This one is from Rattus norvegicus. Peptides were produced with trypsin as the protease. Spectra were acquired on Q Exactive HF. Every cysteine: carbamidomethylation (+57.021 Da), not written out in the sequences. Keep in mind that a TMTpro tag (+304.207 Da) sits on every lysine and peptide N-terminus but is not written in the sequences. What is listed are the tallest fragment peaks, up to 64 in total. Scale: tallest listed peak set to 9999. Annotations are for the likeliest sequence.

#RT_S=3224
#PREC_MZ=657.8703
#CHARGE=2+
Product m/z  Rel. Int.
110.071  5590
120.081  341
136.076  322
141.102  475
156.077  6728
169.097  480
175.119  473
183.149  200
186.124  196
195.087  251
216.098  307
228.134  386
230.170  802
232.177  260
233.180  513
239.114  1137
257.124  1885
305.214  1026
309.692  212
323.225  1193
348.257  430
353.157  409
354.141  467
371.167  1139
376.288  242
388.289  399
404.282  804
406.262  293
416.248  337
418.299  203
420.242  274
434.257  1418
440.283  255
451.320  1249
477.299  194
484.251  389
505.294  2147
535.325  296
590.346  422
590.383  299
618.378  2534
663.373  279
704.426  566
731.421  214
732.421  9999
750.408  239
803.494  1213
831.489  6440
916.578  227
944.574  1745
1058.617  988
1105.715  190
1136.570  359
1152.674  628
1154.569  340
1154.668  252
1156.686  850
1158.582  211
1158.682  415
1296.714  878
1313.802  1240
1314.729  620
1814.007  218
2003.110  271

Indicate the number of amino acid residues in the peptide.
It has 9 residues.

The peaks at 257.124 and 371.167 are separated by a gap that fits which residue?
Here the gap is 114.043, a match for asparagine (N) with its residue mass of 114.043.

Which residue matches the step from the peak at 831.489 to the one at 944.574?
The gap amounts to 113.085; the matching residue is leucine or isoleucine (L/I) at residue mass 113.084.

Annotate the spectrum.
110.071	Imm-H
156.077	y1
216.098	internal-NT
228.134	internal-LN
239.114	y2-H2O
257.124	y2
305.214	whole tag
353.157	y3-H2O
354.141	y3-NH3
371.167	y3
406.262	a1
434.257	b1
440.283	internal-LNVI
477.299	a2
484.251	y4
505.294	b2
590.383	a3
618.378	b3
704.426	a4
732.421	b4
803.494	a5
831.489	b5
916.578	a6
944.574	b6
1058.617	b7
1314.729	prec

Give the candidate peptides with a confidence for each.
EALNVINTH (0.99)

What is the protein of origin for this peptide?
Signal recognition particle subunit SRP72 (rCG_57035, A6JCW4), residues 82 to 90 (not unique: other genes encoding it, 2).

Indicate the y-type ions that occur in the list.
y1, y2, y3 and y4.